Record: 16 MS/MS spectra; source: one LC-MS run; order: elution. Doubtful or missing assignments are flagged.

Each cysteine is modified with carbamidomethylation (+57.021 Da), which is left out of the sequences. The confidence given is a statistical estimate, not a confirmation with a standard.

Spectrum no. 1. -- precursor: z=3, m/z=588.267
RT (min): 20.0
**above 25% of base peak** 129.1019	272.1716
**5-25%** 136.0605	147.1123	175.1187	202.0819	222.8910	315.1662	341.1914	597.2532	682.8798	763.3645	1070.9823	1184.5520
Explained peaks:
  175.1187 y1
  202.0819 b2
  272.1716 y2
  315.1662 b3
  341.1914 y3-H3PO4
Candidate: NSLQQTNADHSKS[+79.9663]PR (confidence 0.90)
Modified residues: phosphorylation on S13
Bond coverage: 4 of 14
Observed mass: 1761.779 Da

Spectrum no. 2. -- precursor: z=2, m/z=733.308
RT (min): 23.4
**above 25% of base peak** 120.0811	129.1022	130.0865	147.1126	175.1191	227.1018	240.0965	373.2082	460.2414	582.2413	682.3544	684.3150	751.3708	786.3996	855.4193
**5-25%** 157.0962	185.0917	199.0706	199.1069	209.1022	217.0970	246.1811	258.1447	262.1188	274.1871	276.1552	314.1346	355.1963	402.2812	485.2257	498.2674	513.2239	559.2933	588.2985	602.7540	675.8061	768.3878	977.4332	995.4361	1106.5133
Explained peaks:
  120.0811 imm. F
  129.1022 y1-H2O
  130.0865 y1-NH3
  147.1126 y1
  157.0962 internal SP-CO
  185.0917 internal SP
  199.1069 internal PT
  227.1018 internal PE
  258.1447 y2-H2O
  262.1188 b2
  276.1552 y2
  314.1346 internal SPE
  355.1963 y3-H2O
  373.2082 y3
  460.2414 y4
  485.2257 a5
  513.2239 b5
  582.2413 b6-H3PO4
  588.2985 y5
  602.7540 y11++
  684.3150 p-H3PO4++
  768.3878 y7-H2O
  786.3996 y7
  855.4193 y8-H3PO4
  995.4361 b10-H3PO4
  1106.5133 y11-H3PO4
Candidate: FNGGHS[+79.9663]PTQSPEK (confidence 0.99)
Modified residues: phosphorylation on S6
Bond coverage: 8 of 12
Observed mass: 1464.601 Da

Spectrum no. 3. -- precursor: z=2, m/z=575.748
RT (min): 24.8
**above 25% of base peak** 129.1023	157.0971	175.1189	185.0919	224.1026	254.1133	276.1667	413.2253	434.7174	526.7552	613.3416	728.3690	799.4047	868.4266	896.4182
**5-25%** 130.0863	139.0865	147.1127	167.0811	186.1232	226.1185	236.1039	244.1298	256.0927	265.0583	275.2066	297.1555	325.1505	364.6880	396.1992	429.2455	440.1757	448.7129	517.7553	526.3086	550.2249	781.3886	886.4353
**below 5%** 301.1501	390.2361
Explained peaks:
  157.0971 a2
  167.0811 b2-H2O
  175.1189 y1
  185.0919 b2
  254.1133 b3-H3PO4
  265.0583 internal PS[+79.9663]
  276.1667 y2
  325.1505 b4-H3PO4
  364.6880 y6++
  396.1992 y3-NH3
  413.2253 y3
  434.7174 y8-H3PO4++
  440.1757 b5-H3PO4
  526.3086 y4
  526.7552 p-H3PO4++
  613.3416 y5
  728.3690 y6
  781.3886 y7-H2O
  799.4047 y7
  868.4266 y8-H3PO4
Candidate: SPS[+79.9663]ADSIHTR (confidence 0.98)
Modified residues: phosphorylation on S3
Bond coverage: 8 of 9
Observed mass: 1149.481 Da

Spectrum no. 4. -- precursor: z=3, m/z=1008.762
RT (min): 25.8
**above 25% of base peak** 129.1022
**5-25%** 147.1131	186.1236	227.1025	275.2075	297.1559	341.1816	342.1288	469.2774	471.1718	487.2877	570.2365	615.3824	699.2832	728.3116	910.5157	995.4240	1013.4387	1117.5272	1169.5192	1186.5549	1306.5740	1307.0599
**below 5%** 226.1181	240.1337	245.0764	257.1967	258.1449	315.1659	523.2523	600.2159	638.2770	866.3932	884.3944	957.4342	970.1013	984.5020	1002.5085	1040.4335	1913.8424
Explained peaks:
  129.1022 y1-H2O
  147.1131 y1
  257.1967 y2-H2O
  275.2075 y2
  297.1559 b3-H2O
  315.1659 b3
  341.1816 internal KPD
  342.1288 internal PED
  469.2774 y4-H2O
  471.1718 internal PEDE
  487.2877 y4
  523.2523 b5-H2O
  570.2365 internal PEDEV
  600.2159 internal PEDEE
  615.3824 y5
  638.2770 b6-H2O
  699.2832 internal PEDEVE
  728.3116 internal PEDEEK
  866.3932 b8-H2O
  884.3944 b8
  957.4342 y16-H3PO4++
  984.5020 y8-H2O
  995.4240 b9-H2O
  1002.5085 y8
  1013.4387 b9
  1117.5272 y9
  1186.5549 y10-H3PO4
  1306.5740 y22-H3PO4++
  1913.8424 y16-H3PO4
Candidate: EGKPEDEVEPEDEEKS[+79.9663]DEEEKPDKK (confidence 0.90)
Modified residues: phosphorylation on S16
Bond coverage: 9 of 24
Observed mass: 3023.264 Da

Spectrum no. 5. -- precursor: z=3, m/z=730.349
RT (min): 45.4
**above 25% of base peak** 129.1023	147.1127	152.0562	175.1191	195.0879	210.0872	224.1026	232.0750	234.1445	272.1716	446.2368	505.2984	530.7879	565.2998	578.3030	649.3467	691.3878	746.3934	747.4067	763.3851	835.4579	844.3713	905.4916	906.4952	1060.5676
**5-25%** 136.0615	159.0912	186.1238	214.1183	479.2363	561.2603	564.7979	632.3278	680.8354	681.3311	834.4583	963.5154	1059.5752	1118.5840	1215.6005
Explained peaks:
  175.1191 y1
  195.0879 b2
  446.2368 y4
  479.2363 b6
  561.2603 y5
  578.3030 b7
  649.3467 b8
  763.3851 b9
  1215.6005 y11-H3PO4
Candidate: HGGGGIVANLSEQS[+79.9663]LKDGVDR (confidence 0.90); else HGGGGIVANLS[+79.9663]EQSLKDGVDR (confidence 0.10)
Same sequence; the site is what is uncertain.
Modified residues: phosphorylation on S14
Bond coverage: 8 of 20
Observed mass: 2188.025 Da

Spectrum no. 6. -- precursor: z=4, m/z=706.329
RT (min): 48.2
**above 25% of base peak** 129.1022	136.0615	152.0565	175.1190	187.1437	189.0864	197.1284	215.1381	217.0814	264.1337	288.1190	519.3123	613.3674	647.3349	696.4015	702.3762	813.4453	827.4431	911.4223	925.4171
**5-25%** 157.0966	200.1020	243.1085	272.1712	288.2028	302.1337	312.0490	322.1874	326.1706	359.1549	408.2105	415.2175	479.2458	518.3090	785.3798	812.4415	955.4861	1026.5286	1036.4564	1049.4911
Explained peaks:
  129.1022 y1-H2O
  187.1437 a2
  197.1284 b2-H2O
  215.1381 b2
  326.1706 b3-H2O
  408.2105 y4
  415.2175 b4
  479.2458 y5
  647.3349 y7
Candidate: LTEAPSCSVSISHVGPIADSS[+79.9663]PAASSSK (confidence 0.20); else LTEAPSCSVSISHVGPIADS[+79.9663]SPAASSSK (confidence 0.10); else LTEAPSCS[+79.9663]VSISHVGPIADSSPAASSSK (confidence 0.10); else LTEAPSCSVS[+79.9663]ISHVGPIADSSPAASSSK (confidence 0.10)
Same sequence; the site is what is uncertain.
Observed mass: 2821.287 Da

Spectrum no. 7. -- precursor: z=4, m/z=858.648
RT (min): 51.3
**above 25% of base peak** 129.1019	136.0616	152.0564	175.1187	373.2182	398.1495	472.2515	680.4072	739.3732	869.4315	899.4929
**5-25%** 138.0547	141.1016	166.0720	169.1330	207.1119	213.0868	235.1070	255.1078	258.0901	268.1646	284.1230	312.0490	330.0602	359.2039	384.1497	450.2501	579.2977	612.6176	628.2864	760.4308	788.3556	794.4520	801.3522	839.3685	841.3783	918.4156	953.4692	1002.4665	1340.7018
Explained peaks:
  175.1187 y1
  255.1078 b3-H2O
  268.1646 internal PVA
  284.1230 internal DPA
  384.1497 b4-H2O
  450.2501 y8++
  472.2515 y4
  612.6176 y17+++
  869.4315 y17-H3PO4++
  899.4929 y8
  918.4156 y17++
  953.4692 y19-H3PO4++
  1002.4665 y19++
  1340.7018 y13
Candidate: GNTEPVAELEATTDPAPCAS[+79.9663]PSSAVPTTKPAER (confidence 0.55)
Observed mass: 3430.563 Da

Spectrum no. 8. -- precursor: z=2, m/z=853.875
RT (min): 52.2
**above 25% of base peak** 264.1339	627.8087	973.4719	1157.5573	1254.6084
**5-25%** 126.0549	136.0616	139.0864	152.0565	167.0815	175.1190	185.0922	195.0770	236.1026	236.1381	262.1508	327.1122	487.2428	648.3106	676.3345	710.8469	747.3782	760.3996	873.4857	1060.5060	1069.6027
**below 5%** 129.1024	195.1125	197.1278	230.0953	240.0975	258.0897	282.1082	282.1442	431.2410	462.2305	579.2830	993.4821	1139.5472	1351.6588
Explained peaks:
  167.0815 internal PS-H2O
  175.1190 y1
  185.0922 internal PS
  195.1125 internal PP
  262.1508 y2
  264.1339 internal PPS-H2O
  282.1442 internal PPS
  462.2305 y4
  487.2428 y8++
  579.2830 y10++
  627.8087 y11++
  648.3106 y5
  676.3345 y12++
  710.8469 y13-H3PO4++
  747.3782 y6
  973.4719 y8
  1060.5060 y9
  1139.5472 y10-H2O
  1157.5573 y10
  1254.6084 y11
  1351.6588 y12
Candidate: STS[+79.9663]PPPSPEVWAESR (confidence 0.90)
Modified residues: phosphorylation on S3
Bond coverage: 10 of 14
Observed mass: 1705.735 Da

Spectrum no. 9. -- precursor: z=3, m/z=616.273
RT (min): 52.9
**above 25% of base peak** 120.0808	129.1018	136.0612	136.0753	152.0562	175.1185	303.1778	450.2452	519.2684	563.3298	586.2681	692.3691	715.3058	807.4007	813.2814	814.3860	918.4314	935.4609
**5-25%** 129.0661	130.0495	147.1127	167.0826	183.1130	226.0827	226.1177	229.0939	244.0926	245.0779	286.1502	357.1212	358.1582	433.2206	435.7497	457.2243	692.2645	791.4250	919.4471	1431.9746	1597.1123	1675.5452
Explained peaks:
  120.0808 imm. F
  175.1185 y1
  244.0926 internal QD
  245.0779 internal DE
  286.1502 y2-NH3
  303.1778 y2
  358.1582 b6-H3PO4++
  433.2206 y3-NH3
  450.2452 y3
  457.2243 b4-H3PO4
  563.3298 y4
  586.2681 b5-H3PO4
  692.3691 y5
  715.3058 b6-H3PO4
  807.4007 y6
  813.2814 b6
  814.3860 b7-H3PO4
  918.4314 y7-NH3
  935.4609 y7
Candidate: KS[+79.9663]QMEEVQDELFQR (confidence 0.99)
Modified residues: phosphorylation on S2
Bond coverage: 8 of 13
Observed mass: 1845.797 Da

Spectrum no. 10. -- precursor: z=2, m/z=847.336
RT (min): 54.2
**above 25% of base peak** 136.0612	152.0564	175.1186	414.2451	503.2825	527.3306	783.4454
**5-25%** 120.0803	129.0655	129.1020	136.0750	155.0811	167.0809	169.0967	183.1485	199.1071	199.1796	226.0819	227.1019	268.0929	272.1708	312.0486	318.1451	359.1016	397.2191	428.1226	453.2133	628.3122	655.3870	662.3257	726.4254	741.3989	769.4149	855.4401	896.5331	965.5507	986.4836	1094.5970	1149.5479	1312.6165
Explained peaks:
  129.0655 internal GA
  169.0967 internal PA
  175.1186 y1
  397.2191 y4-NH3
  414.2451 y4
  527.3306 y5
  655.3870 y6
  726.4254 y7
  783.4454 y8
  896.5331 y9
  965.5507 y10-H3PO4
  1094.5970 y11-H3PO4
Candidate: SS[+79.9663]SCES[+79.9663]LGAQLPAAR (confidence 0.40); else SSS[+79.9663]CES[+79.9663]LGAQLPAAR (confidence 0.35); else S[+79.9663]SSCES[+79.9663]LGAQLPAAR (confidence 0.25)
Same sequence; the site is what is uncertain.
Observed mass: 1692.657 Da

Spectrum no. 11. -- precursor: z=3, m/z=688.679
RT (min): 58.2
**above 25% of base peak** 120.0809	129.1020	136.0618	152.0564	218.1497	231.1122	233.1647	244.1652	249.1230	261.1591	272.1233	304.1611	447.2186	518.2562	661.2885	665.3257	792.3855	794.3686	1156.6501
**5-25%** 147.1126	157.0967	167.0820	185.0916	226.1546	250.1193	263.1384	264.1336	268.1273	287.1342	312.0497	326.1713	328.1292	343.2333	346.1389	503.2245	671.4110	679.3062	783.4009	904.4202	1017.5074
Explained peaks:
  129.1020 y1-H2O
  147.1126 y1
  226.1546 y2-H2O
  244.1652 y2
  343.2333 y3
  671.4110 y6
  1156.6501 y11
Candidate: ASS[+79.9663]PPSSTIPSTSLQLSVPK (confidence 0.40); else ASSPPSST[+79.9663]IPSTSLQLSVPK (confidence 0.10); else AS[+79.9663]SPPSSTIPSTSLQLSVPK (confidence 0.10); else ASSPPS[+79.9663]STIPSTSLQLSVPK (confidence 0.10)
Same sequence; the site is what is uncertain.
Observed mass: 2063.015 Da

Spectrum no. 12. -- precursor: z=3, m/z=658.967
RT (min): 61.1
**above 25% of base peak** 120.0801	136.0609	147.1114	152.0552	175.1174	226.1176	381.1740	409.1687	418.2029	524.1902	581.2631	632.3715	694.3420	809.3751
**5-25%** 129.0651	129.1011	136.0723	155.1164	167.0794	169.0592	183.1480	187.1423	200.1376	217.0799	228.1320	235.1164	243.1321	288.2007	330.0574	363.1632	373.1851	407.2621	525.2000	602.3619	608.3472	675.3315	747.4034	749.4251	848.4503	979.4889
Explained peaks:
  120.0801 imm. F
  129.1011 y1-H2O
  147.1114 y1
  200.1376 a3
  228.1320 b3
  373.1851 internal PQF
  407.2621 y3
  632.3715 y5
  747.4034 y6
  848.4503 y7
  979.4889 y8
Candidate: GGLEGQSSIS[+79.9663]MTDPQFLK (confidence 0.50); else GGLEGQSS[+79.9663]ISMTDPQFLK (confidence 0.25); else GGLEGQS[+79.9663]SISMTDPQFLK (confidence 0.10)
Same sequence; the site is what is uncertain.
Observed mass: 1973.879 Da

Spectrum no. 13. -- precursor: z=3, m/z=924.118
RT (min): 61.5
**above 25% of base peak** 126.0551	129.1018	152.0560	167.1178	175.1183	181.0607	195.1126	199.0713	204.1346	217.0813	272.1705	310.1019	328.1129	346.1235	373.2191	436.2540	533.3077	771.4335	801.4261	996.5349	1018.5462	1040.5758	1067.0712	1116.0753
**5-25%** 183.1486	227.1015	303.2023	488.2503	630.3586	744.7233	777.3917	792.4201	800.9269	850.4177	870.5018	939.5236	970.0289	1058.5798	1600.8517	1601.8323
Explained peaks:
  167.1178 internal PP-CO
  175.1183 y1
  195.1126 internal PP
  199.0713 b2-H2O
  217.0813 b2
  227.1015 internal EP
  272.1705 y2
  328.1129 b3-H2O
  346.1235 b3
  373.2191 y3
  436.2540 internal PPLQ
  533.3077 internal PPPLQ
  630.3586 internal PPPPLQ
  771.4335 y7
  800.9269 y15-H3PO4++
  801.4261 y15-H3PO4++ 13C
  870.5018 y8
  939.5236 y9-H3PO4
  970.0289 y18-H3PO4++
  1018.5462 y19-H3PO4++
  1040.5758 y10-H3PO4
  1067.0712 y20-H3PO4++
  1600.8517 y15-H3PO4
Candidate: [+42.0106]-SSEPPPPPLQPPTHQTS[+79.9663]VGLLDTPR (confidence 0.85); else [+42.0106]-SSEPPPPPLQPPT[+79.9663]HQTSVGLLDTPR (confidence 0.05)
Same sequence; the site is what is uncertain.
Modified residues: acetylation on the N-terminus and phosphorylation on S17
Bond coverage: 7 of 24
Observed mass: 2769.332 Da

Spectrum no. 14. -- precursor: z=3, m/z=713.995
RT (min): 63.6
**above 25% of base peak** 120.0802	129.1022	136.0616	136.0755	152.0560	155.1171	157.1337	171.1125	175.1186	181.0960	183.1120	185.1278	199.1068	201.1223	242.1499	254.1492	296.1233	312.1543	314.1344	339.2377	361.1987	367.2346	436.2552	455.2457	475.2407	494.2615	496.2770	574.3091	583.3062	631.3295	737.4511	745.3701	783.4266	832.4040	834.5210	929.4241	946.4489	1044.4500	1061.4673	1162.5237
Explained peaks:
  157.1337 a2
  171.1125 internal PT-CO
  175.1186 y1
  181.0960 internal PT-H2O
  183.1120 internal SL-H2O
  185.1278 b2
  199.1068 internal PT
  201.1223 internal SL
  254.1492 b3-H3PO4
  296.1233 internal PTD-H2O
  314.1344 internal PTD
  361.1987 y2
  367.2346 b4-H3PO4
  475.2407 y3
  496.2770 b5-H3PO4
  574.3091 y4
  583.3062 b6-H3PO4
  631.3295 y5
  745.3701 y6
  783.4266 b8-H3PO4
  832.4040 y7
  929.4241 y8-NH3
  946.4489 y8
  1044.4500 y9-NH3
  1061.4673 y9
  1162.5237 y10
Candidate: ALS[+79.9663]IESLSPTDNSNGVNWR (confidence 0.70); else ALSIESLS[+79.9663]PTDNSNGVNWR (confidence 0.20); else ALSIES[+79.9663]LSPTDNSNGVNWR (confidence 0.05)
Same sequence; the site is what is uncertain.
Observed mass: 2138.963 Da

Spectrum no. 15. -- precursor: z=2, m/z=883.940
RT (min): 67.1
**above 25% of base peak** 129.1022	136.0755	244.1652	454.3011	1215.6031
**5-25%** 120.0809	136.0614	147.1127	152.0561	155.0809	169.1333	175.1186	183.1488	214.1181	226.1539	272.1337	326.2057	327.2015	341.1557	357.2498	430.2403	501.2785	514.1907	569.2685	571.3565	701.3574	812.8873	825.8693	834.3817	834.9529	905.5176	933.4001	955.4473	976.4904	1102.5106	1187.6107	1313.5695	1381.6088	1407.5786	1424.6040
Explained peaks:
  120.0809 imm. F
  129.1022 y1-H2O
  147.1127 y1
  272.1337 b2
  341.1557 b3-H3PO4
  357.2498 y3
  454.3011 y4
  569.2685 b5-H3PO4
  834.9529 p-H3PO4++
  955.4473 b9-H3PO4
  1102.5106 b10-H3PO4
  1215.6031 b11-H3PO4
  1313.5695 b11
Candidate: RDS[+79.9663]LDLASDFLPPIK (confidence 0.95)
Modified residues: phosphorylation on S3
Bond coverage: 4 of 14
Observed mass: 1765.865 Da

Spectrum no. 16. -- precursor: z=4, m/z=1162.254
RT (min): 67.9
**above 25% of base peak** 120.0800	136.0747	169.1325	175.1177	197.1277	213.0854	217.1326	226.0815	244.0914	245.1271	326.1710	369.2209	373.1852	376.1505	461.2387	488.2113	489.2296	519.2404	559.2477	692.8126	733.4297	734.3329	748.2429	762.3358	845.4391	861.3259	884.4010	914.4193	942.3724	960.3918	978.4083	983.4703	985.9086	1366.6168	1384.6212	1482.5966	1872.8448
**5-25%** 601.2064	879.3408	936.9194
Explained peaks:
  120.0800 imm. F
  136.0747 imm. Y
  326.1710 internal PVE
  373.1852 internal PFQ
  376.1505 internal PDY
  488.2113 internal PFQD
  519.2404 y4
  559.2477 internal PFQDA
  601.2064 b6-H2O
  692.8126 y12-H3PO4++
  748.2429 b7-H2O
  845.4391 y7
  861.3259 b8-H2O
  879.3408 b8
  936.9194 y16-H3PO4++
  960.3918 b9-H2O
  978.4083 b9
  985.9086 y16++
  1384.6212 y12-H3PO4
  1482.5966 y12
  1872.8448 y16-H3PO4
Candidate: SESGEEM[+15.9949]LVPFQDAPVEVEENTELPDYLPEDES[+79.9663]PTKEQDK (confidence 0.60)
Observed mass: 4644.987 Da

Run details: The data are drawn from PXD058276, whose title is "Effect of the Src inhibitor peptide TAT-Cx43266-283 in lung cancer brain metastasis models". Origin (species): Mus musculus. Experimental condition: extract: phosphopeptides (titanium dioxide enrichment). Protease used: trypsin. Measurements were performed with Q Exactive as the instrument.